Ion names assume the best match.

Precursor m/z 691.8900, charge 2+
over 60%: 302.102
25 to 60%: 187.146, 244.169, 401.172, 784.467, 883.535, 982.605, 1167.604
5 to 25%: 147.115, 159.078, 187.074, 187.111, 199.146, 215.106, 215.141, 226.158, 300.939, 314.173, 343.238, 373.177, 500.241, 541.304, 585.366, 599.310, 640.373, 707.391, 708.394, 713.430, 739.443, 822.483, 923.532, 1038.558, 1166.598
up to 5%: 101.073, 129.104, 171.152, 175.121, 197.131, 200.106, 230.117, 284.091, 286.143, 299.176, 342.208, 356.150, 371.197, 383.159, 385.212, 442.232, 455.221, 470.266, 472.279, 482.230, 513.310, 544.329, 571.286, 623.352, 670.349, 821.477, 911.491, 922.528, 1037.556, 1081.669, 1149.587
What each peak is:
  302.102 b3
  401.172 b4
  244.169 y2
  883.535 y8
  982.605 y9
  784.467 y7
  500.241 b5
  187.074 b2
  373.177 a4
  343.238 y3
  159.078 a2
  187.111 int. DV-CO
  713.430 y6
  599.310 b6
  215.106 int. DV
  585.366 y5
  199.146 int. VV
  147.115 y1
  226.158 y2-H2O
  314.173 int. DVV
  472.279 y4
  442.232 int. AQLE
  171.152 int. VV-CO
  1081.669 y10
  129.104 y1-H2O
  299.176 int. VAQ
  286.143 int. ADV
  101.073 Imm-Q
  385.212 int. ADVV
  342.208 int. LEV
  371.197 int. QLE
  284.091 b3-H2O
  482.230 b5-H2O
  383.159 b4-H2O
  470.266 int. QLEV
  197.131 int. VP
  200.106 int. AQ
  670.349 b7
  911.491 b9
Proposed peptide: DADVVVAQLEVPK [almost certain]
Calculated mass: 1381.7453 Da; Bonds covered: 11 of 12; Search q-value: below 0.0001

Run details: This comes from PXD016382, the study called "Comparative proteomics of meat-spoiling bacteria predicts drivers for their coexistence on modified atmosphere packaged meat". The peptides come from proteins digested with trypsin. Acquisition details: instrument Q Exactive HF-X, fragmentation HCD.